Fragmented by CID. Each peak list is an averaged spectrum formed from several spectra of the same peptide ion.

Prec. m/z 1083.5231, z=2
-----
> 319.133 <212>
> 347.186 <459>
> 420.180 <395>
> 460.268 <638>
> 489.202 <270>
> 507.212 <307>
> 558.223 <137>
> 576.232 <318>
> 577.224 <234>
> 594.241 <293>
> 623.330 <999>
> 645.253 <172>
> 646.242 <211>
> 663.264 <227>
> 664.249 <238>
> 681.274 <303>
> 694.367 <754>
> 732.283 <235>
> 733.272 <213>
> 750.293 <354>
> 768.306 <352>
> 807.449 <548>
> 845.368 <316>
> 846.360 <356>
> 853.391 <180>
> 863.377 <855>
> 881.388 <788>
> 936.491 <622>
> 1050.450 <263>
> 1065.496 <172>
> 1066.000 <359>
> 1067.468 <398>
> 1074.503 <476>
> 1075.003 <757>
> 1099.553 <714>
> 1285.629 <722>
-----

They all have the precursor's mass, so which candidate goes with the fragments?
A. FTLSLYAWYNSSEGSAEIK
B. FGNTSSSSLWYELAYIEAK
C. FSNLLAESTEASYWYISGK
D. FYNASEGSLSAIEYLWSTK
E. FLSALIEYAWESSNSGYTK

B, peptide FGNTSSSSLWYELAYIEAK.

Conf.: 0.99
Annotated peaks:
| m/z | ion |
|---|---|
| 623.330 | y5 |
| 863.377 | b9-H2O |
| 881.388 | b9 |
| 1075.003 | prec-NH3^2+ |
| 694.367 | y6 |
| 1285.629 | y10 |
| 1099.553 | y9 |
| 460.268 | y4 |
| 936.491 | y8 |
| 807.449 | y7 |
| 1074.503 | prec-H2O^2+ |
| 347.186 | y3 |
| 1067.468 | b10 |
| 420.180 | b4 |
| 750.293 | b8-H2O |
| 768.306 | b8 |
| 576.232 | b6-H2O |
| 507.212 | b5 |
| 681.274 | b7 |
| 594.241 | b6 |
| 489.202 | b5-H2O |
| 664.249 | b7-NH3 |
| 663.264 | b7-H2O |
| 319.133 | b3 |
| 853.391 | a9 |